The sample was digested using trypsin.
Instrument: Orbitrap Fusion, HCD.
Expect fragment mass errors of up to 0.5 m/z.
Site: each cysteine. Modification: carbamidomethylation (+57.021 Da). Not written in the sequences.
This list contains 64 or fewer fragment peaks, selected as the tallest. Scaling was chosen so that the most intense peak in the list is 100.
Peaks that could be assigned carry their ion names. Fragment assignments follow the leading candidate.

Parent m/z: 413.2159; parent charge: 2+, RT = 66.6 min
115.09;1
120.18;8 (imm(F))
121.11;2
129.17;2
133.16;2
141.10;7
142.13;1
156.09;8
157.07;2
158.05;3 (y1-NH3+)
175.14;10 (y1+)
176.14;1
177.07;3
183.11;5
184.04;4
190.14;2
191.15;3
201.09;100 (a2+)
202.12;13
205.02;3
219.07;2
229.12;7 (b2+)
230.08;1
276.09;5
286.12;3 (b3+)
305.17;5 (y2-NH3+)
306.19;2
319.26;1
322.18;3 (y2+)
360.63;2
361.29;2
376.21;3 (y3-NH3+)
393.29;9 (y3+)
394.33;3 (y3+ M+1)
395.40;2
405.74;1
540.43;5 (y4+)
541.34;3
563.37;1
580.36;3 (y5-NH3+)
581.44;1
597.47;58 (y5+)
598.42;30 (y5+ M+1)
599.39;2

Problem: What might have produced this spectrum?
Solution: DIGFAFR (near certain, 99%)

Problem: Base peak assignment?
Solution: Peak m/z 201.09 -> a2+: the first 2 residues (DI), charge 1+, minus CO.

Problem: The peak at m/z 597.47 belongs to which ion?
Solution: m/z 597.47 represents y5+, namely the last 5 residues (GFAFR), charge 1+.